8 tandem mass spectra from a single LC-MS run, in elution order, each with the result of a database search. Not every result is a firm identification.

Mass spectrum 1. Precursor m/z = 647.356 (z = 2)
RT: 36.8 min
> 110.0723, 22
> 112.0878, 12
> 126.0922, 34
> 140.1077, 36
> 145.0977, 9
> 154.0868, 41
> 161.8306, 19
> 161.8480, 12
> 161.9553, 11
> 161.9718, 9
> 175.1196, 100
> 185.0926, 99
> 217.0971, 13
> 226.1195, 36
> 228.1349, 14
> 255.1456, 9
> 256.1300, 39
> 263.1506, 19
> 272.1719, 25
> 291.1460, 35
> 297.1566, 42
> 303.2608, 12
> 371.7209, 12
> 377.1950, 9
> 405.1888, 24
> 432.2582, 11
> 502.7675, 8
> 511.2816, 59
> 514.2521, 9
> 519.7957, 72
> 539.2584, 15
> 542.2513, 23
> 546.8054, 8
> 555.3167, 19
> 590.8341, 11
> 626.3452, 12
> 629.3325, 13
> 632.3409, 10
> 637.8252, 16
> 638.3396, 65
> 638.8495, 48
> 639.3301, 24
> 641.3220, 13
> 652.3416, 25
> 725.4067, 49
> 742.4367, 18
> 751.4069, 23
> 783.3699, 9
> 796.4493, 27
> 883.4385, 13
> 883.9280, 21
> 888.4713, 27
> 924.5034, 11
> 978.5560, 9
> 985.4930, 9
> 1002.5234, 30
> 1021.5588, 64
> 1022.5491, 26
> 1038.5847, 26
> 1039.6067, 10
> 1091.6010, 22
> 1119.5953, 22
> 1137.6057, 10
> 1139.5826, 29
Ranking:
* [Acetyl]-AAAPQAPGRGSLR	85%
* something else	15%
Formula: C54H92N20O17 | Share of listed intensity explained: 51%
Marked peaks:
112.0878	imm. R-NH3
175.1196	y1
185.0926	b2
226.1195	int. PQ
228.1349	a3
256.1300	b3
297.1566	int. APQ
371.7209	y7 2+
432.2582	y4
511.2816	y10-NH3 2+
519.7957	y10 2+
546.8054	y11-NH3 2+
555.3167	y11 2+
590.8341	y12 2+
638.8495	prec-NH3 2+
725.4067	y7-NH3
742.4367	y7
796.4493	y8-NH3
924.5034	y9-NH3
1021.5588	y10-NH3
1038.5847	y10
1091.6010	a12
1119.5953	b12

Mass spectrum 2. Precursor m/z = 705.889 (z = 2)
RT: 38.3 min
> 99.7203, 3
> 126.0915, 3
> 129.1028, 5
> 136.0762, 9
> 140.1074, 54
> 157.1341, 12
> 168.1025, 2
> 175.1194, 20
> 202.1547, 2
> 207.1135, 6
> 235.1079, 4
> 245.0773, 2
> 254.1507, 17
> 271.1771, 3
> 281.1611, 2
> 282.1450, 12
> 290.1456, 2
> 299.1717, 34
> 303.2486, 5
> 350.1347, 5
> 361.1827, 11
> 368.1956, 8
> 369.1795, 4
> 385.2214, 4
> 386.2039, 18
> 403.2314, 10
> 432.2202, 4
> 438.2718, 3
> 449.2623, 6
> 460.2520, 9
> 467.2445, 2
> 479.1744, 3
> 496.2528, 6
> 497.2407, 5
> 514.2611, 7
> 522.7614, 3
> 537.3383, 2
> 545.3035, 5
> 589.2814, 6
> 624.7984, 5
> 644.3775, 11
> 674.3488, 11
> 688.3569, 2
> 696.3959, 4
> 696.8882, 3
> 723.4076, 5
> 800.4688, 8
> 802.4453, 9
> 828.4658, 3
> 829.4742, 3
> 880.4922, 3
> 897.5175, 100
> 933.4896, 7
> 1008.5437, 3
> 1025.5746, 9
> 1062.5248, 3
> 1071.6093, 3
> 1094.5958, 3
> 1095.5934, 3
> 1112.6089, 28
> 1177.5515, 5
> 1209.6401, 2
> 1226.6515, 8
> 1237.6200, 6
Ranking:
* K[Propionyl]NSQPGVK[Propionyl]VADR	80%
* [Propionyl]-KNSQPGVK[Propionyl]VADR	10%
Marked peaks under the best match:
157.1341	a1
175.1194	y1
254.1507	int. PGV
271.1771	a2
281.1611	b2-H2O
282.1450	b2-NH3
290.1456	y2
299.1717	b2
361.1827	y3
368.1956	b3-H2O
369.1795	b3-NH3
386.2039	b3
438.2718	int. PGVK[Propionyl]
449.2623	y8 2+
460.2520	y4
496.2528	b4-H2O
497.2407	b4-NH3
514.2611	b4
537.3383	int. PGVK[Propionyl]V
644.3775	y5
696.8882	prec-H2O 2+
800.4688	y7
880.4922	y8-NH3
897.5175	y8
1008.5437	y9-NH3
1025.5746	y9
1094.5958	y10-H2O
1095.5934	y10-H2O iso1
1112.6089	y10
1226.6515	y11

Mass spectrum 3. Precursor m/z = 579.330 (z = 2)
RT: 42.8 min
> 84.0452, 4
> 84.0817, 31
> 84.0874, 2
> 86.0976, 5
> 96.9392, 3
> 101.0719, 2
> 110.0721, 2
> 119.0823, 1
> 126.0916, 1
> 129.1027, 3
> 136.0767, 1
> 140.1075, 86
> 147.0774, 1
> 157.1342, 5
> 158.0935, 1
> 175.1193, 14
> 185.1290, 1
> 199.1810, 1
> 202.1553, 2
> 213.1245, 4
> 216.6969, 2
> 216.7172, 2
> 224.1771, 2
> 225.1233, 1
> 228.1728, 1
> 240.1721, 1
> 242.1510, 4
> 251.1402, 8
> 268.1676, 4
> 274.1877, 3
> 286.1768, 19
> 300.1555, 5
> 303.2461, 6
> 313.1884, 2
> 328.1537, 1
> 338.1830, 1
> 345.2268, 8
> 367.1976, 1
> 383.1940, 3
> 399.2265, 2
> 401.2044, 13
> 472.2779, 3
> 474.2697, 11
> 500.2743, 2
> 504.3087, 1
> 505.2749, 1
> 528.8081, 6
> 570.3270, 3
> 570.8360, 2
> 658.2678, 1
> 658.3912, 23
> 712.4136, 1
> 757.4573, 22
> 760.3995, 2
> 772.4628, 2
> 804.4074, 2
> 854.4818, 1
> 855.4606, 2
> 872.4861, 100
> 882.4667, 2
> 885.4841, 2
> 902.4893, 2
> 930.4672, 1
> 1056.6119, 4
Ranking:
* TK[Propionyl]DVK[Propionyl]EAVR	90%
Formula: C50H88N14O17 | Share of listed intensity explained: 55% | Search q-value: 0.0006
Marked peaks:
84.0452	imm. E-H2O
158.0935	y1-NH3
175.1193	y1
268.1676	b2-H2O
274.1877	y2
286.1768	b2
300.1555	int. K[Propionyl]D
345.2268	y3
383.1940	b3-H2O
399.2265	int. K[Propionyl]DV
401.2044	b3
472.2779	a4
474.2697	y4
500.2743	b4
528.8081	y8 2+
570.3270	prec-H2O 2+
658.3912	y5
757.4573	y6
854.4818	y7-H2O
855.4606	y7-NH3
872.4861	y7
1056.6119	y8

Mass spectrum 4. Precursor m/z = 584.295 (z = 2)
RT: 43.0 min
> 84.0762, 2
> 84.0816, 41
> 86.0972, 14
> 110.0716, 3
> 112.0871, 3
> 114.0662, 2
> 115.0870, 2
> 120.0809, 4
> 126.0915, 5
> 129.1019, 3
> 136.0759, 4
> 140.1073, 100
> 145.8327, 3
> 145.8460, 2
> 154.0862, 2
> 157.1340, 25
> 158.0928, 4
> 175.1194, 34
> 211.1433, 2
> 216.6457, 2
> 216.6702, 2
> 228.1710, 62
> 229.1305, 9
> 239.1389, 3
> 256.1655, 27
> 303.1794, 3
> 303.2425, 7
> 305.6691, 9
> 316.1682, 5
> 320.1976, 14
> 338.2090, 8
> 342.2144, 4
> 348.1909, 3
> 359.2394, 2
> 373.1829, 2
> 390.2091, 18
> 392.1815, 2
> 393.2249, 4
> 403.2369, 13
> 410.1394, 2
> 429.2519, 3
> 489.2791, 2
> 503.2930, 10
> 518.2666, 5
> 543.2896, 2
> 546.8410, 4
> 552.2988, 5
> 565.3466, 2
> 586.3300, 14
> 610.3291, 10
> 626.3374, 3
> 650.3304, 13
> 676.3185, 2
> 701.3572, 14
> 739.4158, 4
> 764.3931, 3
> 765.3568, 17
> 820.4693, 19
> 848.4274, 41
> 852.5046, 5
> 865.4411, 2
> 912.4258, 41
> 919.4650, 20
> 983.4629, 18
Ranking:
* K[Propionyl]AFDM[Oxidation]ISQR	85%
* something else	15%
Formula: C50H82N14O16S | Share of listed intensity explained: 58% | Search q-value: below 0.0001
Marked peaks:
86.0972	imm. L/I
112.0871	imm. R-NH3
120.0809	imm. F
157.1340	a1
158.0928	y1-NH3
175.1194	y1
228.1710	a2
239.1389	b2-NH3
256.1655	b2
303.1794	y2
373.1829	y3-NH3
390.2091	y3
403.2369	b3
410.1394	int. FDM[Oxidation]
503.2930	y4
518.2666	b4
552.2988	prec-CH4SO 2+
586.3300	y5-CH4SO
650.3304	y5
701.3572	y6-CH4SO
765.3568	y6
848.4274	y7-CH4SO
912.4258	y7
919.4650	y8-CH4SO
983.4629	y8

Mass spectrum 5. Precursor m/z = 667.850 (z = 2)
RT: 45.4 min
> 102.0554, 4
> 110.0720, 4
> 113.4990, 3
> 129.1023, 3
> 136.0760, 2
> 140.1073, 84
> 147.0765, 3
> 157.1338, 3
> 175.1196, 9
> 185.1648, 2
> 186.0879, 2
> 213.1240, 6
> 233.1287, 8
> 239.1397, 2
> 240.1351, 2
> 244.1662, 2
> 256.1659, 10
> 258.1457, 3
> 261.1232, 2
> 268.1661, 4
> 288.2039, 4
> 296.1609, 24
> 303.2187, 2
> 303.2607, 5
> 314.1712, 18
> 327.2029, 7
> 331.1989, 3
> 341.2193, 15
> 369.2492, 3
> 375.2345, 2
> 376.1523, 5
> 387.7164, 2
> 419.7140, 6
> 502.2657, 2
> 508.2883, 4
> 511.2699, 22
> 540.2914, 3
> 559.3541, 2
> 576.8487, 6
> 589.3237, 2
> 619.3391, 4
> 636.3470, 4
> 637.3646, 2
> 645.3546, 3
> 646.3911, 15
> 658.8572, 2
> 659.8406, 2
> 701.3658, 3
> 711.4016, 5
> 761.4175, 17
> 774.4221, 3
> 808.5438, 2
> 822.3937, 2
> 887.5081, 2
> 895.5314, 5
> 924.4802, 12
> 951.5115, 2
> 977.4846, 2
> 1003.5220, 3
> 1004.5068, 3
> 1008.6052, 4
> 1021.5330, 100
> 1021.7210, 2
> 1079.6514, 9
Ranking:
* EK[Propionyl]PYDSK[Propionyl]SLR	90%
Formula: C59H95N15O20 | Share of listed intensity explained: 50% | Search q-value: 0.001
Marked peaks:
102.0554	a1
136.0760	imm. Y
175.1196	y1
233.1287	int. PY-CO
261.1232	int. PY
288.2039	y2
296.1609	b2-H2O
314.1712	b2
375.2345	y3
376.1523	int. PYD
502.2657	y8-H2O 2+
511.2699	y8 2+
559.3541	y4
646.3911	y5
761.4175	y6
924.4802	y7
1003.5220	y8-H2O
1004.5068	y8-NH3
1021.5330	y8

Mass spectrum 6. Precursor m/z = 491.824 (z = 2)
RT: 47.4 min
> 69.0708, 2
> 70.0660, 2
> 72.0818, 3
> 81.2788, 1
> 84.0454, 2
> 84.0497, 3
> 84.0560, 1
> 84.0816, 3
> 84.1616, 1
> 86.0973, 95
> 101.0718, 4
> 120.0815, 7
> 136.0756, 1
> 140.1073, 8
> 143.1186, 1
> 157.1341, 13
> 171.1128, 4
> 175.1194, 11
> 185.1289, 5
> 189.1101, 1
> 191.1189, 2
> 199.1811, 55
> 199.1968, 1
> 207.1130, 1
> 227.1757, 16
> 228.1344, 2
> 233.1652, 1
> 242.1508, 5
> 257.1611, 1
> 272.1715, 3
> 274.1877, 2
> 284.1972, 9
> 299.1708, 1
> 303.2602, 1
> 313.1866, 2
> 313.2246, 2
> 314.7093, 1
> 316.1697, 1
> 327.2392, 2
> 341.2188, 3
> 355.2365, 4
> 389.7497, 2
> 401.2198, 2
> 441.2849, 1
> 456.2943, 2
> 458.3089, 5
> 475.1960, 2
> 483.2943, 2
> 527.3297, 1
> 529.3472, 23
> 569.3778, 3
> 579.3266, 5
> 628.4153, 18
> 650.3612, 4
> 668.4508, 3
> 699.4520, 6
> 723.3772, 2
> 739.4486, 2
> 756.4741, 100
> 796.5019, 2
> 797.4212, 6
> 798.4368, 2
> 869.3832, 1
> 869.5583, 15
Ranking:
* ILGAVAK[Propionyl]VR	90%
Formula: C45H83N13O11 | Share of listed intensity explained: 78% | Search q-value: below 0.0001
Marked peaks:
72.0818	imm. V
86.0973	imm. L/I
143.1186	int. LG-CO
171.1128	int. LG
175.1194	y1
199.1811	a2
227.1757	b2
228.1344	int. GAV
242.1508	int. LGA
257.1611	y2-NH3
274.1877	y2
284.1972	b3
299.1708	int. GAVA
314.7093	y5 2+
327.2392	a4
341.2188	int. LGAV
355.2365	b4
441.2849	y3-NH3
458.3089	y3
529.3472	y4
628.4153	y5
699.4520	y6
739.4486	y7-NH3
756.4741	y7
869.5583	y8

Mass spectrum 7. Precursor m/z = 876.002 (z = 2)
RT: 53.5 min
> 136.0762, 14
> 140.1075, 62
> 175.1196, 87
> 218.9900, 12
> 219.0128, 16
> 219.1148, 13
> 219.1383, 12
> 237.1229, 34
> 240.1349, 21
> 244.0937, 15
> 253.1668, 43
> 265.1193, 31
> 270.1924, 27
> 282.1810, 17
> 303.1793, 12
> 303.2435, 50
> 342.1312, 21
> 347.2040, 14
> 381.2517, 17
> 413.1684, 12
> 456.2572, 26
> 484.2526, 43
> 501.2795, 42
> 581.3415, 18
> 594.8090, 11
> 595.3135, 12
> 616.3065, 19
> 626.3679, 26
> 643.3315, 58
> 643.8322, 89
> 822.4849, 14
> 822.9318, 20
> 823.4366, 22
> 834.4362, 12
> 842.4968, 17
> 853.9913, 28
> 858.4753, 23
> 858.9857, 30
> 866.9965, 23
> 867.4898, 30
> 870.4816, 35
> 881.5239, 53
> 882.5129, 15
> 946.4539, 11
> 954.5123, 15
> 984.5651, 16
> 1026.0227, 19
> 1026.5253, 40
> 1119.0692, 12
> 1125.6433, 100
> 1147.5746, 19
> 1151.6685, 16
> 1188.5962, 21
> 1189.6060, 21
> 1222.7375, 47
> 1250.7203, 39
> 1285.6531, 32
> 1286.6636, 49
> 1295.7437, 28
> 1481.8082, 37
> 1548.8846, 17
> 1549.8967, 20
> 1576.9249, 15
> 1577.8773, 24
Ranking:
* LRGEGLPFPK[Propionyl]VPTQR	90%
Formula: C80H131N23O21 | Share of listed intensity explained: 42% | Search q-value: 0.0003
Marked peaks:
175.1196	y1
244.0937	int. GEG
253.1668	b2-NH3
270.1924	b2
303.1793	y2
381.2517	int. PK[Propionyl]V
456.2572	b4
484.2526	y4-NH3
501.2795	y4
626.3679	b6
866.9965	prec-H2O 2+
867.4898	prec-NH3 2+
870.4816	b8
881.5239	y7
1125.6433	y9
1151.6685	b10
1222.7375	a11
1250.7203	b11
1295.7437	y11
1481.8082	y13

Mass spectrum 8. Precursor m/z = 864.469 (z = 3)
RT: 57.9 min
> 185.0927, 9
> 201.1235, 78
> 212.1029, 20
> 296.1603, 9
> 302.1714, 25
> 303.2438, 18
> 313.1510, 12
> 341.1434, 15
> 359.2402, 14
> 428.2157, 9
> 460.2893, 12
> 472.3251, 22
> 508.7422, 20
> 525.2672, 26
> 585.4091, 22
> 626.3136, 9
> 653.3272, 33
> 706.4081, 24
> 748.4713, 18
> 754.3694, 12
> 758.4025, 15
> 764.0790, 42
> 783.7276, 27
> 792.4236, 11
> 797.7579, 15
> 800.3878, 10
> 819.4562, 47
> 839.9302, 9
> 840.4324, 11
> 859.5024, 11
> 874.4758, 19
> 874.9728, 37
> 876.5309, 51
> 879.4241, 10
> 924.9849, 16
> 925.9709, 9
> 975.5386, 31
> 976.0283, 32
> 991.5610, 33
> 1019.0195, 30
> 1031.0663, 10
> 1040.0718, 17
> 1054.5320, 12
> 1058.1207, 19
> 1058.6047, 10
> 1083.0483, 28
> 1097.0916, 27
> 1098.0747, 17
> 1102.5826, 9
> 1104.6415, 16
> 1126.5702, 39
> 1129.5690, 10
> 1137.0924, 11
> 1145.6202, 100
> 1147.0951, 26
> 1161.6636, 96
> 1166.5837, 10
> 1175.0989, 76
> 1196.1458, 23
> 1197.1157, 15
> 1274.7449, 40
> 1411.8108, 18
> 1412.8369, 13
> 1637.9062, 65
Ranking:
* SITPNEK[Propionyl]QPEHLGLDQYIIK[Propionyl]R	90%
Formula: C116H187N31O36 | Share of listed intensity explained: 65% | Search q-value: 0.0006
Marked peaks:
201.1235	b2
212.1029	int. PN
302.1714	b3
313.1510	int. TPN
341.1434	int. PNE
359.2402	y2
428.2157	int. NEK[Propionyl]
472.3251	y3
525.2672	int. PNEK[Propionyl]
585.4091	y4
653.3272	int. PNEK[Propionyl]Q
706.4081	y11 2+
748.4713	y5
764.0790	y18 3+
797.7579	y19 3+
819.4562	y13 2+
859.5024	y6-NH3
874.4758	y14-H2O 2+
874.9728	y14-NH3 2+
876.5309	y6
975.5386	y15 2+
991.5610	y7
1031.0663	y16-H2O 2+
1040.0718	y16 2+
1097.0916	y17 2+
1104.6415	y8
1137.0924	y18-NH3 2+
1145.6202	y18 2+
1161.6636	y9
1196.1458	y19 2+
1274.7449	y10
1411.8108	y11
1637.9062	y13

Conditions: The sample was obtained from Homo sapiens. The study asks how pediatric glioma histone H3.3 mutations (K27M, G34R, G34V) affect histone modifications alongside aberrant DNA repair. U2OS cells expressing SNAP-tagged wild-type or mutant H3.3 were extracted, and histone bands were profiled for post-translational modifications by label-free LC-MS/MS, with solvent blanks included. Sample conditions: strain: U2OS; material: cells (histone gel bands from total extract). Proteins were cut into peptides with trypsin. Instrument: Q Exactive HF, HCD.